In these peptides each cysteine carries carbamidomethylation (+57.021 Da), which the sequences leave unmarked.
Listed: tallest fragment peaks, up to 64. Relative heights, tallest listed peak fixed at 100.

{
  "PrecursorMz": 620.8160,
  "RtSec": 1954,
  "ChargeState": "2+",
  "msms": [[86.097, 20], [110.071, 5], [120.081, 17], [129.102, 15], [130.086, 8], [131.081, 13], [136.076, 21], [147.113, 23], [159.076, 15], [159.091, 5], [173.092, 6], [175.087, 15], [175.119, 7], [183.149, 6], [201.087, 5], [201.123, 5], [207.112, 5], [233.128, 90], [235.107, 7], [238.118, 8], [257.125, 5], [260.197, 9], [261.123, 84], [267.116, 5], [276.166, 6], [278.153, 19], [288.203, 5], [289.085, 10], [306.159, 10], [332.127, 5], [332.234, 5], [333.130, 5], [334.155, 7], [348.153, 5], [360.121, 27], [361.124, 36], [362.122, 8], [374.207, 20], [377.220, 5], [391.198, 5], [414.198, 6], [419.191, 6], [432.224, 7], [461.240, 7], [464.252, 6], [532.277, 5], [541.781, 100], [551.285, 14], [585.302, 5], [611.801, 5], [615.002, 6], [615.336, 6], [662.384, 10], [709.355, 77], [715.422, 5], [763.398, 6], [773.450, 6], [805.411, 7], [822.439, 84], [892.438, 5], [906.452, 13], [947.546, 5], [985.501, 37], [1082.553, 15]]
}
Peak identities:
147.113	y1
278.153	y2
377.220	y3
464.252	y4
551.285	y5
709.355	y7
822.439	y8
985.501	y9
1082.553	y10
541.781	y10^2+
585.302	y11^2+
159.076	b2
419.191	b4
532.277	b5
129.102	y1-H2O
130.086	y1-NH3
261.123	y2-NH3
805.411	y8-NH3
238.118	b3-H2O
131.081	a2
391.198	a4
201.123	internal LS
348.153	internal SPY
374.207	internal PYL
461.240	internal SPYL
86.097	imm L/I
136.076	imm Y
Sequence: ASPYLSASSVMK [high]
Modified residues: none
Calculated monoisotopic mass: 1239.6169 Da
Precursor mass error: +0.4 ppm
Share of listed intensity explained: 62%
Bond coverage: 10 of 11
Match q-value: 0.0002
Order not shown by the fragments: S6-A7

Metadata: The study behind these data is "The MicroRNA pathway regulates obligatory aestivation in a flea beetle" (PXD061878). The sample was sourced from Psylliodes chrysocephalus. Experimental condition: material: whole body, adult females (pool of 4). The enzyme used for digestion was trypsin. Instrument: Q Exactive, HCD.